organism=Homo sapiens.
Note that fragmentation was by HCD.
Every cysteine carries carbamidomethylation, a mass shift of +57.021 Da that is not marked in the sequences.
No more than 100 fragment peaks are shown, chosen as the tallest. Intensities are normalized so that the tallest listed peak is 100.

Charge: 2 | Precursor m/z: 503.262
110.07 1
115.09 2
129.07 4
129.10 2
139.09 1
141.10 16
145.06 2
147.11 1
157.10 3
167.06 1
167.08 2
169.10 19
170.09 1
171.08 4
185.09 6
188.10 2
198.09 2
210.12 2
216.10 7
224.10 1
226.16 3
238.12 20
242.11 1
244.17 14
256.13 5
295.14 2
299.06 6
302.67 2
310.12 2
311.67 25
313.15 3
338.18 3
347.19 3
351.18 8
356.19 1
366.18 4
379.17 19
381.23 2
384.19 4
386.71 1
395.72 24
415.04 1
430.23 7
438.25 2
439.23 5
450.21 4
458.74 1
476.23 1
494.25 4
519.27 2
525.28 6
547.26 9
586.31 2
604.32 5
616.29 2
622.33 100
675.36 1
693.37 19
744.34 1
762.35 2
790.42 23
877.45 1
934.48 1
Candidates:
  AGSPAPSGHPK (99%)
Modifications: none
Chemical formula: C43H68N14O14
Calculated monoisotopic mass: 1004.5039 Da
Bond coverage: 10 of 10
Protein match: Opioid growth factor receptor (OGFR, Q9NZT2)
Position in protein: 482-492
Species: Homo sapiens
Precursor neutral mass: 1004.509 Da
Explained peaks: 110.07 imm. H, 129.07 b2, 129.10 y1-H2O, 141.10 int. PA-CO, 145.06 int. GS, 147.11 y1, 157.10 int. SP-CO, 167.08 int. SP-H2O, 169.10 int. PA, 185.09 int. SP, 188.10 a3, 198.09 b3-H2O, 216.10 b3, 224.10 int. GSP-H2O, 226.16 y2-H2O, 238.12 int. SPA-H2O, 242.11 int. GSP, 244.17 y2, 256.13 int. SPA, 295.14 b4-H2O, 302.67 y6-H2O++, 311.67 y6++, 313.15 b4, 338.18 y7-H2O++, 347.19 y7++, 356.19 a5, 366.18 b5-H2O, 379.17 int. PSGH, 381.23 y3, 384.19 b5, 386.71 y8-H2O++, 395.72 y8++, 430.23 y9-H2O++, 438.25 y4, 439.23 y9++, 458.74 y10-H2O++, 476.23 int. PSGHP, 525.28 y5, 547.26 int. PAPSGH, 604.32 y6-H2O, 622.33 y6, 675.36 y7-H2O, 693.37 y7, 744.34 b9-H2O, 762.35 b9, 790.42 y8, 877.45 y9, 934.48 y10